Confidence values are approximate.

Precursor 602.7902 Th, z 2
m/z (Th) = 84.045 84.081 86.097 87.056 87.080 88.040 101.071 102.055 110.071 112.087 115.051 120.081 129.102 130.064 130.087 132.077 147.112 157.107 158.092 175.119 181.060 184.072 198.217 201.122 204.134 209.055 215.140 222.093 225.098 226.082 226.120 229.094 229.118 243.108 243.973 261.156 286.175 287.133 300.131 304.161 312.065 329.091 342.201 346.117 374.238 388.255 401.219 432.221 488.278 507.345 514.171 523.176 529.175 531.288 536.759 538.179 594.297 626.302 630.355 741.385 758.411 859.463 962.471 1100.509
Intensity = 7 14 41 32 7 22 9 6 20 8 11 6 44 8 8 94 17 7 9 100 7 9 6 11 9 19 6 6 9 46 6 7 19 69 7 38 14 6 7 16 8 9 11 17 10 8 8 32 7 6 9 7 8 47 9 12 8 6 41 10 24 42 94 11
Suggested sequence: NQCTQVVQER (firm)
Modifications: none
Chemical formula: C47H81N17O18S
Mass error: -0.6 ppm
Explained intensity: 53%
Bond coverage: 8 of 9
Fragment assignments: 175.119 y1 | 962.471 y8 | 243.108 b2 | 531.288 y4 | 226.082 b2-NH3 | 859.463 y7 | 630.355 y5 | 87.056 a1 | 432.221 y3 | 758.411 y6 | 346.117 b3 | 304.161 y2 | 741.385 y6-NH3 | 329.091 b3-NH3 | 158.092 y1-NH3 | 101.071 immonium Q | 536.759 y9-H2O^2 | 225.098 b2-H2O | 112.087 immonium R-NH3 | 84.045 immonium E-H2O | 157.107 y1-H2O | 102.055 immonium E | 287.133 y2-NH3

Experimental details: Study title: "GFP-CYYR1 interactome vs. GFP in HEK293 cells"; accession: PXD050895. The sample was prepared from Homo sapiens. Recorded for this sample: strain: HEK293; material: cell lysate; extract: GFP-Trap affinity pull-down. The protein sample was treated with trypsin for digestion. Fragmentation was carried out by HCD, with Q Exactive HF-X as the instrument.